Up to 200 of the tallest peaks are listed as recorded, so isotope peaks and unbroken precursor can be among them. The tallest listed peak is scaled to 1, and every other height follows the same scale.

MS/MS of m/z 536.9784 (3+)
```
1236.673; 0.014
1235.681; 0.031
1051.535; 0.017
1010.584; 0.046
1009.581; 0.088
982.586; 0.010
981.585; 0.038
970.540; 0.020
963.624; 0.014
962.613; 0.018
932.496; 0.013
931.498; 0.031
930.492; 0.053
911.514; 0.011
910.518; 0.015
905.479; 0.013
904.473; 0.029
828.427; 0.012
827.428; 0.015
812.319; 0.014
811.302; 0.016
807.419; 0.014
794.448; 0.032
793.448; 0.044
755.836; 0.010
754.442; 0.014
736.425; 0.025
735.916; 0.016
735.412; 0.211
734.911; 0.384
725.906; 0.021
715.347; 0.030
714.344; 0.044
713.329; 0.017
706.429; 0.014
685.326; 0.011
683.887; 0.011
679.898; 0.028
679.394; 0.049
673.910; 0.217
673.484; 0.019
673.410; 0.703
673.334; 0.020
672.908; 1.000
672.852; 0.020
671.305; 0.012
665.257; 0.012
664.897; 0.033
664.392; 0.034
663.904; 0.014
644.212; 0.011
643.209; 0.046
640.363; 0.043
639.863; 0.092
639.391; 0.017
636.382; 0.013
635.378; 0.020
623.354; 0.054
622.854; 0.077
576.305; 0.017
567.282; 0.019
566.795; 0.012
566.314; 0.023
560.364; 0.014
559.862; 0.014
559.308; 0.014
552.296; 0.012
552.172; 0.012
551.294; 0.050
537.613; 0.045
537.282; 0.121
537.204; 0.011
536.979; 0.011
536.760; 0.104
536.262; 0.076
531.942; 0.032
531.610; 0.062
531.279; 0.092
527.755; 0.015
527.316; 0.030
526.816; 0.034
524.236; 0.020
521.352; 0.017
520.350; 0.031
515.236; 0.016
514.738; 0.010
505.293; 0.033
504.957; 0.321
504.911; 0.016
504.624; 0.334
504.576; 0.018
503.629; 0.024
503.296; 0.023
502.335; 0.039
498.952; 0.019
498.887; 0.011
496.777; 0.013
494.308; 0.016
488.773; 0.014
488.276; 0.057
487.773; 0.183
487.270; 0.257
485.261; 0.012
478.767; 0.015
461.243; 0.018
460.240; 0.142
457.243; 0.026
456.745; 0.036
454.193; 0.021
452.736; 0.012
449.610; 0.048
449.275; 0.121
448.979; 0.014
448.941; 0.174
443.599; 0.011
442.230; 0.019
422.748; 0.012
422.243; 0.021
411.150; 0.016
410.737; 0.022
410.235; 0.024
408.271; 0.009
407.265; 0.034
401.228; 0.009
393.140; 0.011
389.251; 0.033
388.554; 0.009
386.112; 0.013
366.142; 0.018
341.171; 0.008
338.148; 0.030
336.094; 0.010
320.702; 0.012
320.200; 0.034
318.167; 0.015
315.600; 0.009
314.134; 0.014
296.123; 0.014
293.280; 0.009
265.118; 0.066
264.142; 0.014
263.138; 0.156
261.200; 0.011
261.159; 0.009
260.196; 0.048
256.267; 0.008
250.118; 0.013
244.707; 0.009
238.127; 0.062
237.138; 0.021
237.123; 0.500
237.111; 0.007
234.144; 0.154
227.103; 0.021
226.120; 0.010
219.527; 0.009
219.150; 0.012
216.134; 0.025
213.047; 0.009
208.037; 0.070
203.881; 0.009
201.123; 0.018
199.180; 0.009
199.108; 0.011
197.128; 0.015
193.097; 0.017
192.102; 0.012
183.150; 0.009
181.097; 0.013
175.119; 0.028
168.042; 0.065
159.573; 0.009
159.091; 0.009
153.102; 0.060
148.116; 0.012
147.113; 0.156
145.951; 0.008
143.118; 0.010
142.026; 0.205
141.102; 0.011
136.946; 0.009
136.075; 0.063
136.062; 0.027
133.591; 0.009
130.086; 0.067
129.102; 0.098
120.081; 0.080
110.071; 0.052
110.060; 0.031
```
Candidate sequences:
* TYPERPLLHLLTR (confidence 99%)
Modifications: none
Intensity explained: 35%
Protein match: Serine/threonine transporter SstT (sstT, Q9I273)
Position in protein: 2-14
Species: Pseudomonas aeruginosa
Precursor neutral mass: 1607.913 Da
Assignments:
ion	m/z
immonium H	110.071
immonium Y	136.075
y_1	175.119
a_2	237.123
a_2 M+1	238.127
b_2	265.118
y_5++	320.200
y_5++ M+1	320.702
y_3	389.251
y_11+++	448.941
y_11+++ M+1	449.275
y_11+++ M+2	449.610
y_4	502.335
y_12+++	503.296
y_12+++ M+1	503.629
prec+++	536.979
y_9++	559.862
y_9++ M+1	560.364
y_5	639.391
y_11-H2O++	663.904
y_11-NH3++	664.392
y_11-NH3++ M+1	664.897
y_11++	672.908
y_11++ M+1	673.410
y_11++ M+2	673.910
internal PERPLL	706.429
y_12++	754.442
y_8	962.613
y_8 M+1	963.624
b_8	970.540

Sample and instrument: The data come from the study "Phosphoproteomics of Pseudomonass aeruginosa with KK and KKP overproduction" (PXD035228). Derived from Pseudomonas aeruginosa PAO1. Sample details: strain: PAO1; genotype: overexpression of pfkA-pfkB-pfpC (KKP) from pHERD20T; treatment: L-arabinose induction; medium: LB with ampicillin. Digestion of the proteins employed trypsin. MS2 spectra: HCD, acquired on Q Exactive HF.